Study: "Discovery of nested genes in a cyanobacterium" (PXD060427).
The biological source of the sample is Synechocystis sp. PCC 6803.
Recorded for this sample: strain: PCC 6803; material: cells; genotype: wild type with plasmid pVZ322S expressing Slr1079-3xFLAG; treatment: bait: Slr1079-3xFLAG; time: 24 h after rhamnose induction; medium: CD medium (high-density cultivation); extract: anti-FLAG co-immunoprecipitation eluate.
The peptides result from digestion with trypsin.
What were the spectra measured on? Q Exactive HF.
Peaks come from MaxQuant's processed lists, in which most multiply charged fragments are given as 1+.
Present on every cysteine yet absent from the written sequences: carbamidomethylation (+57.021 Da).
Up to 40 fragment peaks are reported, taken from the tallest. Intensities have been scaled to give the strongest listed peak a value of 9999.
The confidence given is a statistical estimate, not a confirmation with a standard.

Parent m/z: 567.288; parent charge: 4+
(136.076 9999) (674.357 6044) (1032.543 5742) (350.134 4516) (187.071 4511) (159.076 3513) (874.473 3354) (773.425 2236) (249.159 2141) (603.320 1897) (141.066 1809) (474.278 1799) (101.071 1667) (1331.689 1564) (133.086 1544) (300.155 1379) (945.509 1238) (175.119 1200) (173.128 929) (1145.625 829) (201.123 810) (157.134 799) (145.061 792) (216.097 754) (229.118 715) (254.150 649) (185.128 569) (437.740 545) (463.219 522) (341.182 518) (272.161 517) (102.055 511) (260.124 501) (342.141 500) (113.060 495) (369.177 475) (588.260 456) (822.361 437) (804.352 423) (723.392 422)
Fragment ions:
ion	m/z
y1	175.119
y4	474.278
y5	603.320
y6	674.357
y7	773.425
y8	874.473
y8++	437.740
y9	945.509
y10	1032.543
y11	1145.625
y13	1331.689
b2	187.071
b3	350.134
b4	463.219
b8	822.361
b8-H2O	804.352
a2	159.076
internal SG	145.061
internal AL-CO	157.134
internal LS-CO	173.128
internal AL	185.128
internal LS	201.123
internal SQ	216.097
internal LD	229.118
internal ALS-H2O	254.150
internal SAT	260.124
internal ALS	272.161
internal LDA	300.155
imm(Q)	101.071
imm(E)	102.055
imm(Y)	136.076
Rank 1: GEYLSGSQLDALSATVAEGNKR
Assignment confidence: 99%
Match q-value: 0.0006
Taxon: Synechocystis sp.
Observed mass: 2265.123 Da